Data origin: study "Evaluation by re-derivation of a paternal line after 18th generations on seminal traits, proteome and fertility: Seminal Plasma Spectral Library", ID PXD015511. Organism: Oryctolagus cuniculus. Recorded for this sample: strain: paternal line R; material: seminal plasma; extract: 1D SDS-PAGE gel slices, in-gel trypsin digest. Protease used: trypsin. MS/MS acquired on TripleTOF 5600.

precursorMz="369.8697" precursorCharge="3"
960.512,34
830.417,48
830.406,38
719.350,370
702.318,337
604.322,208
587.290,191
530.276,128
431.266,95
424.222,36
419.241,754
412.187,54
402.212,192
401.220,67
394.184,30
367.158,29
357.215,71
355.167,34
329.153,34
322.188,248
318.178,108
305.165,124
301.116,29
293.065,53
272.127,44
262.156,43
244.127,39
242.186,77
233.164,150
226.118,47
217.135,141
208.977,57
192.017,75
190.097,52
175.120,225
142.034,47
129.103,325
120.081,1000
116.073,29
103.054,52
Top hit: FLKDGQPFR
Match confidence: confident
Calculated mass: 1106.5873 Da | Precursor mass error: -0.0 ppm | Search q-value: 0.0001
Peak labels:
  120.081 immonium F
  175.120 y1
  226.118 QP internal
  233.164 a2
  242.186 LK internal
  301.116 DGQ internal
  305.165 y2-NH3
  322.188 y2
  357.215 LKD internal
  402.212 y3-NH3
  419.241 y3
  424.222 y7²⁺
  530.276 y4-NH3
  587.290 y5-NH3
  604.322 y5
  702.318 y6-NH3
  719.350 y6
  830.417 y7-NH3